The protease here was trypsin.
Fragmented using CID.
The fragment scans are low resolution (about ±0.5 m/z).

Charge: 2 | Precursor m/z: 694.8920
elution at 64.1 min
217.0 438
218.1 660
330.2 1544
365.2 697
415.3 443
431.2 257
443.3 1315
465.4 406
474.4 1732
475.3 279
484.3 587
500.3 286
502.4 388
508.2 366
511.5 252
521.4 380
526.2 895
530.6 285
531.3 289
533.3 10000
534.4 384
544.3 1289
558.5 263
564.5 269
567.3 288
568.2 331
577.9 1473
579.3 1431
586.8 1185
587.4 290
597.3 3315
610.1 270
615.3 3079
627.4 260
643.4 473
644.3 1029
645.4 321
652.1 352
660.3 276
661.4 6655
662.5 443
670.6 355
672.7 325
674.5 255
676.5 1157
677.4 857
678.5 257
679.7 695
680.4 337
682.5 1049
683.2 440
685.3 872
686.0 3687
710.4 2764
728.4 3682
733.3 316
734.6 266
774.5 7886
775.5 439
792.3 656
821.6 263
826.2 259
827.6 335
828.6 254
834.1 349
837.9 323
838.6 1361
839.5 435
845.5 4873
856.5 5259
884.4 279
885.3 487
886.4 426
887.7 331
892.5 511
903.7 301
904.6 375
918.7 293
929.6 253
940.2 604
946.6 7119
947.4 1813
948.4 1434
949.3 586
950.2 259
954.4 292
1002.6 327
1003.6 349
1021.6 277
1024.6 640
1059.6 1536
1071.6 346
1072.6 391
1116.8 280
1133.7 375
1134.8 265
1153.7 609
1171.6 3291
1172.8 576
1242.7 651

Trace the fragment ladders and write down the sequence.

Precursor m/z 694.8920, charge 2+, neutral mass 1387.769 Da.

In the y series, reading runs from the C-terminus and begins at water plus a proton (19.018):
y2 218.1: +199.1 = perhaps A + K/Q (order unknown)
y3 365.2: +147.1 = F
y5 533.3: +168.1 = perhaps A + P (order unknown)
y6 661.4: +128.1 = K/Q
y7 774.5: +113.1 = L/I
y8 845.5: +71.0 = A
y9 946.6: +101.1 = T
y10 1059.6: +113.0 = L/I
MH+ - last y ion: 329.2 = a gap, left open

b series, read from the N-terminus, starting from a proton (1.007):
b2 217.0: +216.0 = perhaps C + L/I, or D + T, or E + S (order unknown)
b3 330.2: +113.2 = L/I
b4 443.3: +113.1 = L/I
b5 544.3: +101.0 = T
b6 615.3: +71.0 = A
b7 728.4: +113.1 = L/I
b8 856.5: +128.1 = K/Q
b10 1024.6: +168.1 = perhaps A + P (order unknown)
b11 1171.6: +147.0 = F
b12 1242.7: +71.1 = A
From the end of the b ladder to the whole peptide (MH+, less water): 128.1 = K/Q

Sequence with mass gaps: {216.0}LLTAL(K/Q){168.1}FA(K/Q). Any L could be I.

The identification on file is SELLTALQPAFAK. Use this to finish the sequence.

Gap 216.0 -> SE (216.075)
Gap 168.1 -> PA (168.090)
The whole peptide comes to 1387.771 Da, against 1387.769 measured.

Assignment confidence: confident
Peak identities: 217.0 -> b2; 218.1 -> y2; 330.2 -> b3; 365.2 -> y3; 415.3 -> a4; 443.3 -> b4; 526.2 -> b5-H2O; 533.3 -> y5; 534.4 -> y5 iso1; 544.3 -> b5; 577.9 -> y11-H2O 2+; 586.8 -> y11 2+; 597.3 -> b6-H2O; 615.3 -> b6; 644.3 -> y6-NH3; 645.4 -> y6-NH3 iso1; 661.4 -> y6; 662.5 -> y6 iso1; 686.0 -> precursor-H2O 2+; 710.4 -> b7-H2O; 728.4 -> b7; 774.5 -> y7; 775.5 -> y7 iso1; 838.6 -> b8-H2O; 845.5 -> y8; 856.5 -> b8; 929.6 -> y9-NH3; 946.6 -> y9; 947.4 -> y9 iso1; 1024.6 -> b10; 1059.6 -> y10; 1153.7 -> b11-H2O; 1171.6 -> b11; 1242.7 -> b12